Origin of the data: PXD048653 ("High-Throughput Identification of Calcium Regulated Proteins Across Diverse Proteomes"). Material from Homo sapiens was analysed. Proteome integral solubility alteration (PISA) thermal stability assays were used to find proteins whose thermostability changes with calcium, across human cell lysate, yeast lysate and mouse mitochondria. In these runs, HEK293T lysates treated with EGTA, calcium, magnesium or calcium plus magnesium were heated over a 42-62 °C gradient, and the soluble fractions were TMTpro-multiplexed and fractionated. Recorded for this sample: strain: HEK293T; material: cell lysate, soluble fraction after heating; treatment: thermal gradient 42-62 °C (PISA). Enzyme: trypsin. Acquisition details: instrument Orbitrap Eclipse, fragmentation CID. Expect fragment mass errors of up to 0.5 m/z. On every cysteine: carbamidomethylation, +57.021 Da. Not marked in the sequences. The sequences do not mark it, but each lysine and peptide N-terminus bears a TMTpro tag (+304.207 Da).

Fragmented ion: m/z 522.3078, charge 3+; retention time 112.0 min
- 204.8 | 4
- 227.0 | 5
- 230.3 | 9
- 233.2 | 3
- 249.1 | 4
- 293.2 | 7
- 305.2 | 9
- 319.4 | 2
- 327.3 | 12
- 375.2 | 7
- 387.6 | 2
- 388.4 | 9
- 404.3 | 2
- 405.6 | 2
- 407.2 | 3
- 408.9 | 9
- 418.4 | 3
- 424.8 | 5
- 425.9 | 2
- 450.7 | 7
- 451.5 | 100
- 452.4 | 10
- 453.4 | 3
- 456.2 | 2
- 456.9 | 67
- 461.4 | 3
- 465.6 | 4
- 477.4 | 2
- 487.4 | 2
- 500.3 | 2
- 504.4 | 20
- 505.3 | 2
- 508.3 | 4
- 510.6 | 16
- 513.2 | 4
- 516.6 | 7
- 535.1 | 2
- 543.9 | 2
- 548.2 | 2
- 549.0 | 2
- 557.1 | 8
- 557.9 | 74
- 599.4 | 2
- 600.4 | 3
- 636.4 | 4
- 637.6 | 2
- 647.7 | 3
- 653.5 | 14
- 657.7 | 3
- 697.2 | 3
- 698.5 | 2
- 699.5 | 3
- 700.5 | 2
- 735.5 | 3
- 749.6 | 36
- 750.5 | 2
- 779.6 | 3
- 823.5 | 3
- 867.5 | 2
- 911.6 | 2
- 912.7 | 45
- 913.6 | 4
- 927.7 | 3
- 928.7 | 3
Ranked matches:
* ISMLYMAK (secure, 99%)
PTMs: only the fixed ones; Chemical formula: C59[13C]14H123N11[15N]4O17S2; Mass error: +0.1 ppm; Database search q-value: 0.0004; Protein: Shootin-1 (SHTN1, A0MZ66); Protein positions: 100-107; Organism: Homo sapiens
Assigned peaks:
y3++ 327.3
y4++ 408.9
b1 418.4
y1 451.5
y1 M+1 452.4
b5++ 456.9
y5++ 465.6
b2-H2O 487.4
y2-H2O 504.4
b7++ 557.9
y3 653.5
b4 749.6
b4 M+1 750.5
b5 912.7
b5 M+1 913.6